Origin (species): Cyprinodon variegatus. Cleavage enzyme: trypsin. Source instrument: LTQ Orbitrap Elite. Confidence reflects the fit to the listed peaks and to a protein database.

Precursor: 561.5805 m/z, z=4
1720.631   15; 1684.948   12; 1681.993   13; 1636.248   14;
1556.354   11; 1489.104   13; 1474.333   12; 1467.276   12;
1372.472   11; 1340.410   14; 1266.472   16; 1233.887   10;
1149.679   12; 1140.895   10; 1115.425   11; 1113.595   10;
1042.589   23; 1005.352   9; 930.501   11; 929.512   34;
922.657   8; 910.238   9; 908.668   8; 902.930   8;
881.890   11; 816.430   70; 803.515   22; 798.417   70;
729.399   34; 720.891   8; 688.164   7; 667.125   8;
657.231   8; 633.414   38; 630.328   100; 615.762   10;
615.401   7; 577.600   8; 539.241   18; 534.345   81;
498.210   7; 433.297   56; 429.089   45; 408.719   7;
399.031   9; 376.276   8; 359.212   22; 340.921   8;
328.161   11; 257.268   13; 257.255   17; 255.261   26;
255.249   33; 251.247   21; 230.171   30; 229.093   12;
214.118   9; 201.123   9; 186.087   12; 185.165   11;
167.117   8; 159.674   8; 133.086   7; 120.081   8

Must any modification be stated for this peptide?
Yes, this peptide carries a TMT 6/10/11-plex tag on the N-terminus and a TMT 6/10/11-plex tag on K18.

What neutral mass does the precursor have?
Mass (neutral) 2242.293 Da, computed as (m/z − 1.00728) × 4.

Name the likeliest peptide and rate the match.
(+229.16)-EVGDVSILVNNAGIVTGK(+229.16), probability 99%

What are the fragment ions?
y1 (376.276), y2 (433.297), y3 (534.345), y4 (633.414), y6 (803.515), b1 (359.212), b4 (630.328), b5 (729.399), b6 (816.430), b7 (929.512), b8 (1042.589), y4-H2O (615.401), b6-H2O (798.417), internal NA (186.087), internal SI (201.123), internal VN (214.118), internal NN (229.093), internal VNN (328.161), cleaved tag (230.171)

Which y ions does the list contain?
y1, y2, y3, y4 and y6.

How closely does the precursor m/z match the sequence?
Theory gives m/z 561.5807; the error is then -0.4 ppm.